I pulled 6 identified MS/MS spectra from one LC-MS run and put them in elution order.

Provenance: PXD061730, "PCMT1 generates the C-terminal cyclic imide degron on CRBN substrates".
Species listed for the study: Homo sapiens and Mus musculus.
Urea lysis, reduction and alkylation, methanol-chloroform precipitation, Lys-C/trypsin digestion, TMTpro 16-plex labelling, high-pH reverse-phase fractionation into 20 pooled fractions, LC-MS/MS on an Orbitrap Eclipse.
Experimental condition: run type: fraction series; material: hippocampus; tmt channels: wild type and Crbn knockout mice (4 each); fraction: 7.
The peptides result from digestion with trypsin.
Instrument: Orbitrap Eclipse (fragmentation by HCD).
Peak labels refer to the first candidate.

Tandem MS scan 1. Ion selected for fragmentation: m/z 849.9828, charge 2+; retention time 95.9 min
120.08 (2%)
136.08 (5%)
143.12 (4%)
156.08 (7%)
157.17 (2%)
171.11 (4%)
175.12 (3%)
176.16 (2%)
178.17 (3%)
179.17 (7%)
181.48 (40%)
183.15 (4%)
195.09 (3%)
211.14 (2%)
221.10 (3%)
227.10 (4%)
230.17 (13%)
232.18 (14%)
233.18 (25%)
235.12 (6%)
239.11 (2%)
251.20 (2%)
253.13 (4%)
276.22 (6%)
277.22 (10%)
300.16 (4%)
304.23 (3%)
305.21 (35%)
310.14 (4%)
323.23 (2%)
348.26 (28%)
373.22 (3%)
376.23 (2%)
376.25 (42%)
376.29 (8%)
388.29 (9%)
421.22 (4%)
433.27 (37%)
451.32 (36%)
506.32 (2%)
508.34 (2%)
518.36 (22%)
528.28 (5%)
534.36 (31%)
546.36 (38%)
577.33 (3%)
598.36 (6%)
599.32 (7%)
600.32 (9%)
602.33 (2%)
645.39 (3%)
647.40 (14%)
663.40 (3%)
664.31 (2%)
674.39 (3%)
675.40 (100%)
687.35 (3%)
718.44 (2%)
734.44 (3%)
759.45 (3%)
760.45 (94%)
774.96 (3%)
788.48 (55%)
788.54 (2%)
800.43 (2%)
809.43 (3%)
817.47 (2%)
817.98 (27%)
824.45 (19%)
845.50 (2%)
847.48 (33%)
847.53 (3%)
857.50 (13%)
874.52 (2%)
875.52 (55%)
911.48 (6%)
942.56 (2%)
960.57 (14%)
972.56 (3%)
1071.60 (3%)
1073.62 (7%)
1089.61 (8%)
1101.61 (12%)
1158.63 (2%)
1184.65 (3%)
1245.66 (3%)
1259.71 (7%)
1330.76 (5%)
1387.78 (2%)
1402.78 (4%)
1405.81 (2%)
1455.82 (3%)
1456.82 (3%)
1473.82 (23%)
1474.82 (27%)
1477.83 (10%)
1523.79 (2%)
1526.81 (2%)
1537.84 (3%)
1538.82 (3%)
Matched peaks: 143.12 (internal-GL-CO) | 171.11 (internal-GL) | 227.10 (internal-PE) | 300.16 (internal-GLE) | 305.21 (cleaved tag) | 348.26 (a1) | 376.25 (b1) | 433.27 (b2) | 451.32 (y1) | 518.36 (a3) | 534.36 (y2-CH4SO) | 546.36 (b3) | 598.36 (y2) | 647.40 (a4) | 663.40 (y3-CH4SO) | 675.40 (b4) | 760.45 (y4-CH4SO) | 788.48 (b5) | 817.98 (precursor-CH4SO(2+)) | 824.45 (y4) | 847.48 (y5-CH4SO) | 857.50 (b6-H2O) | 875.52 (b6) | 911.48 (y5) | 960.57 (y6-CH4SO) | 972.56 (b7) | 1073.62 (a8) | 1089.61 (y7-CH4SO) | 1101.61 (b8) | 1184.65 (b9-CH4SO) | 1259.71 (y9-CH4SO)
Call: (tmtpro)-AGLELSPEM(ox)K(tmtpro)
How sure: 99%

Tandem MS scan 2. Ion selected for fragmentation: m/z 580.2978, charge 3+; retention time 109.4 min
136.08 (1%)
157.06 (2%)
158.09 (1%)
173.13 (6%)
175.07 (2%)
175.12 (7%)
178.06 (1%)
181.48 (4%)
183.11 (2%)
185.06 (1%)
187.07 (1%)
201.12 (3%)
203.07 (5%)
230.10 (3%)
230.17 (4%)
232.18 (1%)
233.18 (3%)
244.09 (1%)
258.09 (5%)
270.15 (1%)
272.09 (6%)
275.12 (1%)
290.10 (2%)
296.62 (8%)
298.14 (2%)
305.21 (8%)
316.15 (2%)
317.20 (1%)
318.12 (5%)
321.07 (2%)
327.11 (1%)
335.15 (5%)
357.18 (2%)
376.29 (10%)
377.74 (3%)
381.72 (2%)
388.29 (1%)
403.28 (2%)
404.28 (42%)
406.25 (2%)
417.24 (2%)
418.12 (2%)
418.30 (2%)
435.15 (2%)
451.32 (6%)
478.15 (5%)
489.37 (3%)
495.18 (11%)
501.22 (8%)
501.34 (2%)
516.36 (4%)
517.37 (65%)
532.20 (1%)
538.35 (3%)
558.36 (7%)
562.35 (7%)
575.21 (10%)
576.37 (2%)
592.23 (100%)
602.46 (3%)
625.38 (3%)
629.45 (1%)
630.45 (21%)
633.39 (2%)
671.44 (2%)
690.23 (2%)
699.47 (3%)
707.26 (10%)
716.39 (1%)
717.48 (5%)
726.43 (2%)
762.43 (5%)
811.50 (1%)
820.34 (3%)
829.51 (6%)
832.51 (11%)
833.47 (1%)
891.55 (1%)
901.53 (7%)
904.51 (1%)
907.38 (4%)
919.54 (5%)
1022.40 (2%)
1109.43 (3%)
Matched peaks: 158.09 (y1-NH3) | 173.13 (internal-IS-CO) | 175.07 (internal-SD-CO) | 175.12 (y1) | 183.11 (internal-IS-H2O) | 185.06 (internal-SD-H2O) | 201.12 (internal-IS) | 203.07 (internal-SD) | 230.10 (internal-PC(cam)-CO) | 258.09 (internal-PC(cam)) | 272.09 (internal-SDS-H2O) | 290.10 (internal-SDS) | 296.62 (y4(2+)) | 298.14 (internal-ISD-H2O) | 305.21 (cleaved tag) | 316.15 (internal-ISD) | 318.12 (y2-NH3) | 321.07 (internal-C(cam)C(cam)) | 335.15 (y2) | 376.29 (a1) | 404.28 (b1) | 418.12 (internal-PC(cam)C(cam)) | 478.15 (y3-NH3) | 489.37 (a2) | 495.18 (y3) | 517.37 (b2) | 575.21 (y4-NH3) | 592.23 (y4) | 602.46 (a3) | 630.45 (b3) | 690.23 (y5-NH3) | 699.47 (b4-H2O) | 707.26 (y5) | 717.48 (b4) | 820.34 (y6) | 832.51 (b5) | 891.55 (a6) | 901.53 (b6-H2O) | 907.38 (y7) | 919.54 (b6) | 1022.40 (y8) | 1109.43 (y9)
Call: (tmtpro)-VLISDSLDPC(cam)C(cam)R
How sure: 99%

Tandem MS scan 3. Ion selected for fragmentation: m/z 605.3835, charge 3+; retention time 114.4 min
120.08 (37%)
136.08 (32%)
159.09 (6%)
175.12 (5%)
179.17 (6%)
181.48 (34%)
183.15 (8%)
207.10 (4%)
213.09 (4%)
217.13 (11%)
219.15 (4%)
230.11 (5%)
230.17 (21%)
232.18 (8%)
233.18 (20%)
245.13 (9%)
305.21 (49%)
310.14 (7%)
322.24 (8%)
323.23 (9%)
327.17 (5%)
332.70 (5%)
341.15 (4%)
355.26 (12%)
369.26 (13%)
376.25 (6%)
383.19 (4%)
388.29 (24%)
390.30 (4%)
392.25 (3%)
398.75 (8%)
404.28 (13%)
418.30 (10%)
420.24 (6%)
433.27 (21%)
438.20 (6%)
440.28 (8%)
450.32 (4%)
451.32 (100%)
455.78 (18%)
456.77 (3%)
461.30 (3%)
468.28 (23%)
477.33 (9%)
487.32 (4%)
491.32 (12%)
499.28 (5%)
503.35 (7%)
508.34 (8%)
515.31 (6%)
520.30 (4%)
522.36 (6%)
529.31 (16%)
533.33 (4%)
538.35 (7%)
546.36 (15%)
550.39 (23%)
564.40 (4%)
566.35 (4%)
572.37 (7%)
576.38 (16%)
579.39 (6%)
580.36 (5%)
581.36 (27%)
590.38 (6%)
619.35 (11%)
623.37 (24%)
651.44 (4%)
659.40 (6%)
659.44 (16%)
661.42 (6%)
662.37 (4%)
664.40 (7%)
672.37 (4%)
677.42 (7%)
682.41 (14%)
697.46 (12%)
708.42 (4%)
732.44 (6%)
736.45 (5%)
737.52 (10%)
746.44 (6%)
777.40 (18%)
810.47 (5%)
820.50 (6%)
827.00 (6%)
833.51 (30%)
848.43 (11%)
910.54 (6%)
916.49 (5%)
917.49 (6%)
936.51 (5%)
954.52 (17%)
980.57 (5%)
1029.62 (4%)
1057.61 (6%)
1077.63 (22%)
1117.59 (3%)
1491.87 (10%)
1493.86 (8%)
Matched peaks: 120.08 (imm. F) | 305.21 (cleaved tag) | 369.26 (b1(2+)) | 383.19 (internal-PIGD) | 451.32 (y1) | 491.32 (b3(2+)) | 566.35 (y2) | 623.37 (y3) | 682.41 (b7(2+)) | 736.45 (y4) | 737.52 (b1) | 833.51 (y5) | 980.57 (y6) | 1077.63 (y7)
Call: (tmtpro)-K(tmtpro)PFPIGDK(tmtpro)
How sure: 99%

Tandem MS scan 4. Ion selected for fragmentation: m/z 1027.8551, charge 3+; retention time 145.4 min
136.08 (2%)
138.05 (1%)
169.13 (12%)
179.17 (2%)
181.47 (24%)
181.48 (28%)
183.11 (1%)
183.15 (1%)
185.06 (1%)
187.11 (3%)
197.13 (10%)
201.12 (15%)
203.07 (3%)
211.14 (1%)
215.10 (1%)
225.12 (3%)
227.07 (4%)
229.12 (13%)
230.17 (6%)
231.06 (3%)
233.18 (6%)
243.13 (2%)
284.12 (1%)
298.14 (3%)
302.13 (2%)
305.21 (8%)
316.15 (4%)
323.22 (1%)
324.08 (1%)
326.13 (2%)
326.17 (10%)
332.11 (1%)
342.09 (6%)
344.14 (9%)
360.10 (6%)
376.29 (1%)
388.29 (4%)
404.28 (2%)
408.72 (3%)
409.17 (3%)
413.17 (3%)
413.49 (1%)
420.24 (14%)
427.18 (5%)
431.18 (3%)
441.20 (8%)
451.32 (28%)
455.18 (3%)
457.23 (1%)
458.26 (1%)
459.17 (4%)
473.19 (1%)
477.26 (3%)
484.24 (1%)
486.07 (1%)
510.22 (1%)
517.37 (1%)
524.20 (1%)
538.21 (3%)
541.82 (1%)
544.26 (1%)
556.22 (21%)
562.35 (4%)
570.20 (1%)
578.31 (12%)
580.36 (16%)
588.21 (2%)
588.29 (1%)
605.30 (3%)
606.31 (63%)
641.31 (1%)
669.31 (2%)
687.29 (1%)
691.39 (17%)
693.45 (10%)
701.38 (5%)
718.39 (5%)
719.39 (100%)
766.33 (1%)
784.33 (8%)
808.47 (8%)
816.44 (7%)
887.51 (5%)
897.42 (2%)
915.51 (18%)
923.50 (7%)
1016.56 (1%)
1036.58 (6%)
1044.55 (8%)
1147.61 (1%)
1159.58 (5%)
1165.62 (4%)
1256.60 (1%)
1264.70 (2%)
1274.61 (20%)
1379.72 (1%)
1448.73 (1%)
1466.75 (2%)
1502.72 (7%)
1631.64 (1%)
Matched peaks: 169.13 (internal-PV-CO) | 183.11 (internal-LS-H2O) | 183.15 (internal-LP-CO) | 185.06 (internal-SD-H2O) | 187.11 (internal-DV-CO) | 197.13 (internal-PV) | 201.12 (internal-LS) | 203.07 (internal-SD) | 211.14 (internal-LP) | 215.10 (internal-DV) | 225.12 (internal-EL-H2O) | 229.12 (internal-VE) | 231.06 (internal-DD) | 243.13 (internal-EL) | 284.12 (internal-SDV-H2O) | 298.14 (internal-DLS-H2O) | 302.13 (internal-SDV) | 305.21 (cleaved tag) | 316.15 (internal-DLS) | 326.13 (internal-VED-H2O) | 326.17 (internal-PVE) | 342.09 (internal-EDD-H2O) | 344.14 (internal-VED) | 360.10 (internal-EDD) | 420.24 (b1) | 431.18 (internal-DLSD) | 441.20 (internal-PVED) | 451.32 (y1) | 457.23 (internal-DIDL) | 459.17 (internal-VEDD) | 473.19 (internal-EDDI) | 477.26 (b2) | 556.22 (internal-PVEDD) | 562.35 (y2-H2O) | 578.31 (a3) | 580.36 (y2) | 588.29 (b3-H2O) | 606.31 (b3) | 669.31 (internal-PVEDDI) | 691.39 (a4) | 693.45 (y3) | 701.38 (b4-H2O) | 719.39 (b4) | 808.47 (y4) | 816.44 (b5) | 887.51 (a6) | 915.51 (b6) | 923.50 (y5) | 1016.56 (a7) | 1036.58 (y6) | 1044.55 (b7) | 1147.61 (y7-H2O) | 1159.58 (b8) | 1165.62 (y7) | 1256.60 (b9-H2O) | 1264.70 (y8) | 1274.61 (b9) | 1379.72 (y9) | 1448.73 (y10-H2O) | 1466.75 (y10) | 1502.72 (b11)
Call: (tmtpro)-DGELPVEDDIDLSDVELDDLEK(tmtpro)
How sure: 99%

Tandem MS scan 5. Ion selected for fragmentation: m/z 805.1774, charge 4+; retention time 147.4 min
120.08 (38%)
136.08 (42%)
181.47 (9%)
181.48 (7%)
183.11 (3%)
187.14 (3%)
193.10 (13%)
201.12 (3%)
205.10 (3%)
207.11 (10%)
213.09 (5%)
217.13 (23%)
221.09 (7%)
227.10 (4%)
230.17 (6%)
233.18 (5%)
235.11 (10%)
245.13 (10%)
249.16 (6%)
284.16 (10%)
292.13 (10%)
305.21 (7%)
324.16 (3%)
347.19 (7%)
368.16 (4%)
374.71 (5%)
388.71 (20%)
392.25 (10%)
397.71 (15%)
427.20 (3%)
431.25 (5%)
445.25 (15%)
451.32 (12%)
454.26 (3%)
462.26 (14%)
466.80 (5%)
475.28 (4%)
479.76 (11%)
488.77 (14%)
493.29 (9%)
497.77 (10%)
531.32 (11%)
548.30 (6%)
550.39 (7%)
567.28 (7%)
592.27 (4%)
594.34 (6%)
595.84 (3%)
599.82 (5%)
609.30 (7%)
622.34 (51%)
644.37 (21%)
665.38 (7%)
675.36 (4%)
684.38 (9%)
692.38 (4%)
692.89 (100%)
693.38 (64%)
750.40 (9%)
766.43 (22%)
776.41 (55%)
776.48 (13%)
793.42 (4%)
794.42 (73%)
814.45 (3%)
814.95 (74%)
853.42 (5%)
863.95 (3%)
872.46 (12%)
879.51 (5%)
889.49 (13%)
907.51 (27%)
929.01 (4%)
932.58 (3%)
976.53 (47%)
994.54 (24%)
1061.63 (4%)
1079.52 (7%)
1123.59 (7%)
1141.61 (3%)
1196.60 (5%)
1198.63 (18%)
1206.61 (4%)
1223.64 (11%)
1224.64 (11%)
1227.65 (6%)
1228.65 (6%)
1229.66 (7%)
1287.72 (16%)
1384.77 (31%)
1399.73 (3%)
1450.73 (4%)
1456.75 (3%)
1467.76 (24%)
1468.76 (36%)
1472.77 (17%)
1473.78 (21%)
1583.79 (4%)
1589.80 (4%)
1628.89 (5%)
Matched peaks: 120.08 (imm. F) | 136.08 (imm. Y) | 183.11 (internal-LS-H2O) | 193.10 (internal-GY-CO) | 201.12 (internal-LS) | 205.10 (internal-FG) | 207.11 (internal-SF-CO) | 213.09 (internal-DP) | 217.13 (internal-PF-CO) | 221.09 (internal-GY) | 227.10 (internal-PE) | 235.11 (internal-SF) | 245.13 (internal-PF) | 292.13 (internal-SFG) | 305.21 (cleaved tag) | 324.16 (internal-PPE) | 368.16 (internal-FGY) | 392.25 (b1) | 451.32 (y1) | 462.26 (y9(3+)) | 466.80 (y5(2+)) | 475.28 (b2-H2O) | 493.29 (b2) | 531.32 (y6(2+)) | 550.39 (y2) | 594.34 (a3) | 595.84 (y7(2+)) | 609.30 (internal-PPEER) | 622.34 (b3) | 644.37 (y8(2+)) | 665.38 (a4) | 675.36 (b4-H2O) | 684.38 (y9-NH3(2+)) | 692.89 (y9(2+)) | 693.38 (b4) | 766.43 (y10(2+)) | 776.41 (b5-H2O) | 776.48 (y4) | 794.42 (b5) | 814.95 (y11(2+)) | 863.95 (y12-NH3(2+)) | 872.46 (y12(2+)) | 879.51 (a6) | 889.49 (b6-H2O) | 907.51 (b6) | 929.01 (y13(2+)) | 932.58 (y5) | 976.53 (b7-H2O) | 994.54 (b7) | 1061.63 (y6) | 1123.59 (b8-H2O) | 1141.61 (b8) | 1198.63 (b9) | 1287.72 (y8) | 1384.77 (y9) | 1456.75 (b11-H2O) | 1589.80 (b12) | 1628.89 (y11)
Call: (tmtpro)-STEATLSFGYLDPFPPEERPEVK(tmtpro)
How sure: 99%

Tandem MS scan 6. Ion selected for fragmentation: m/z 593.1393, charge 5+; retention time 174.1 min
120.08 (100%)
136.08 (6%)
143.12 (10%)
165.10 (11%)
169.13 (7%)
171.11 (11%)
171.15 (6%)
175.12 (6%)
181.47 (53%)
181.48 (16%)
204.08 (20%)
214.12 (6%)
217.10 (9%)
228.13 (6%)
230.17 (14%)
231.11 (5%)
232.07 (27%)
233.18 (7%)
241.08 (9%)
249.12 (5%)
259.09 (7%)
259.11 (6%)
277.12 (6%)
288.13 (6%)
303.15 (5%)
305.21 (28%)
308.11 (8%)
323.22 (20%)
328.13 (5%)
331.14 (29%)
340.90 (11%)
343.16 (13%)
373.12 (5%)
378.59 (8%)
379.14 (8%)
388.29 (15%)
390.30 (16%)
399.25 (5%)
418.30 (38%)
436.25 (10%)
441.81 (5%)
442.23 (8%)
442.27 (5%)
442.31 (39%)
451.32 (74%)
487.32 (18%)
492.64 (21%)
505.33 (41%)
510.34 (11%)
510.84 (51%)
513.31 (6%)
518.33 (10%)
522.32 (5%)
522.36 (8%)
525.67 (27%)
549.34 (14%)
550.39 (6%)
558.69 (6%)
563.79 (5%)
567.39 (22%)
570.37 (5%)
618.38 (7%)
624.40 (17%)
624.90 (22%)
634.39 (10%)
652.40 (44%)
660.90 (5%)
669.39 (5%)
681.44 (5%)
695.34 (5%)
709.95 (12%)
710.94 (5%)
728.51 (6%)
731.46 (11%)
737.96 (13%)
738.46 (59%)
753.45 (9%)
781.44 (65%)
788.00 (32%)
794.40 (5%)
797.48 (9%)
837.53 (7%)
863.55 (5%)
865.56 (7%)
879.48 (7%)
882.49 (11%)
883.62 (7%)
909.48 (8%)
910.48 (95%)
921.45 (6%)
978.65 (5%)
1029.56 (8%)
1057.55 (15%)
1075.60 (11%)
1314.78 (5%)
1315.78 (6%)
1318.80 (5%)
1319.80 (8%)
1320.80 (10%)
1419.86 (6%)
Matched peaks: 120.08 (imm. F) | 143.12 (internal-AV-CO) | 171.11 (internal-AV) | 204.08 (internal-C(cam)A-CO) | 214.12 (internal-VGG) | 228.13 (internal-GGL) | 232.07 (internal-C(cam)A) | 241.08 (internal-EE-H2O) | 249.12 (internal-FE-CO) | 259.09 (internal-EE) | 259.11 (internal-FE-H2O) | 277.12 (internal-FE) | 305.21 (cleaved tag) | 308.11 (internal-FC(cam)) | 331.14 (internal-C(cam)AV) | 340.90 (y3(3+)) | 343.16 (internal-GGLD) | 378.59 (y4(3+)) | 379.14 (internal-FC(cam)A) | 390.30 (a1) | 418.30 (b1) | 442.31 (y2(2+)) | 451.32 (y1) | 487.32 (b2-H2O) | 492.64 (y8(3+)) | 505.33 (b2) | 510.84 (y3(2+)) | 525.67 (y9(3+)) | 558.69 (y10(3+)) | 567.39 (y4(2+)) | 570.37 (internal-HK(tmtpro)) | 624.40 (a3) | 624.90 (y5(2+)) | 634.39 (b3-H2O) | 652.40 (b3) | 681.44 (y6(2+)) | 709.95 (y7(2+)) | 738.46 (y8(2+)) | 753.45 (a4) | 781.44 (b4) | 788.00 (y9(2+)) | 837.53 (y10(2+)) | 882.49 (a5) | 883.62 (y2) | 910.48 (b5) | 1029.56 (a6) | 1057.55 (b6)
Call: (tmtpro)-ISFEEFC(cam)AVVGGLDIHK(tmtpro)K(tmtpro)
How sure: 99%